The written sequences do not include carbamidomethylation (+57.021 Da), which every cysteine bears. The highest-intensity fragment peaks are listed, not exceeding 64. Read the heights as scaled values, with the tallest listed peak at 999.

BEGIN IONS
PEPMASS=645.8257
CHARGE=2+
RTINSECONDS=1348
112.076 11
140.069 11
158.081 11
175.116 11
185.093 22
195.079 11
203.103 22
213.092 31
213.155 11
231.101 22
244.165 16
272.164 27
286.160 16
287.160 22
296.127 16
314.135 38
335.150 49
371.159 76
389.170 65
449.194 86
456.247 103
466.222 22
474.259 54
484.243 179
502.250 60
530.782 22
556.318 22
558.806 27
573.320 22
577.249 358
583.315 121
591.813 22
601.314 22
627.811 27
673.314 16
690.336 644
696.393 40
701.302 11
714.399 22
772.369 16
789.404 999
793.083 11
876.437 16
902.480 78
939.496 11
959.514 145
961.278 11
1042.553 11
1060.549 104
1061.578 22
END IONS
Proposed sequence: ETTGIVIQNCR
Posterior probability: 99%
Modifications: only the fixed ones
Chemical formula: C52H91N17O19S
Matched intensity: 87%
Cleavages seen: 9 of 10
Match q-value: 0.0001
Measured neutral mass: 1289.637 Da
Labelled peaks: 175.116 (y1), 335.150 (y2), 449.194 (y3), 577.249 (y4), 690.336 (y5), 789.404 (y6), 902.480 (y7), 959.514 (y8), 1060.549 (y9), 530.782 (y9++), 231.101 (b2), 389.170 (b4), 502.250 (b5), 601.314 (b6), 714.399 (b7), 673.314 (y5-NH3), 772.369 (y6-NH3), 1042.553 (y9-H2O), 314.135 (b3-H2O), 371.159 (b4-H2O), 484.243 (b5-H2O), 583.315 (b6-H2O), 696.393 (b7-H2O), 939.496 (b9-NH3), 203.103 (a2), 474.259 (a5), 573.320 (a6)

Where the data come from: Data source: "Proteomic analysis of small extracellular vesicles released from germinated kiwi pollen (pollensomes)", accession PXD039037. Sample from Actinidia chinensis. Extracellular vesicles (pollensomes) were isolated from the medium of kiwi pollen germinated in vitro and profiled by proteomics. The aim was to characterise the vesicle proteome and its markers such as ALIX homolog. Peptides were generated by digestion with trypsin. The peptides were measured on TripleTOF 6600.